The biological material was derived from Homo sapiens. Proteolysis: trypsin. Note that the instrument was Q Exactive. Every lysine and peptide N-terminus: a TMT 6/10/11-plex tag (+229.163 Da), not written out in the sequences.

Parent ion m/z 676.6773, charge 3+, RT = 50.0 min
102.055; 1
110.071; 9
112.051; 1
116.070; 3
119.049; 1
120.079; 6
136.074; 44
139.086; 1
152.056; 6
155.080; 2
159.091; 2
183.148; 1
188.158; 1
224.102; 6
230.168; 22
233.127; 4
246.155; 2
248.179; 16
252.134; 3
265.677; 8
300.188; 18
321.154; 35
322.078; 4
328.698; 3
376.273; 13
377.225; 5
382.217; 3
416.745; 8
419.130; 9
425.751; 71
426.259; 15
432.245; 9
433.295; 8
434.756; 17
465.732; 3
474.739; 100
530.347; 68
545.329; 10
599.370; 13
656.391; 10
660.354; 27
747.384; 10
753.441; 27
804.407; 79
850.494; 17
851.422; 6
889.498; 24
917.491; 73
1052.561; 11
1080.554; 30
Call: AMLDSGIYPPGS[Phospho]PGK - near certain, 99%
PTMs: phosphorylation on S12
Precursor error: -5.1 ppm
Bond coverage: 11 of 14
Neutral mass: 2027.010 Da
Order not fixed by the main ion series: A1-M2, P10-S12
Fragment matches:
ion	m/z
Y immonium	136.074
internal PG	155.080
cleaved tag	230.168
internal PPG	252.134
y3 2+	265.677
y4-H3PO4 2+	300.188
internal PGS[Phospho]	322.078
y5-H3PO4 2+	328.698
y1	376.273
y6-H3PO4 2+	377.225
internal PPGS[Phospho]	419.130
y7-H3PO4 2+	425.751
b2	432.245
y2	433.295
y7-H2O 2+	465.732
y7 2+	474.739
y3	530.347
b3	545.329
y4-H3PO4	599.370
y5-H3PO4	656.391
b4	660.354
b5	747.384
y6-H3PO4	753.441
b6	804.407
y7-H3PO4	850.494
y6	851.422
a7	889.498
b7	917.491
a8	1052.561
b8	1080.554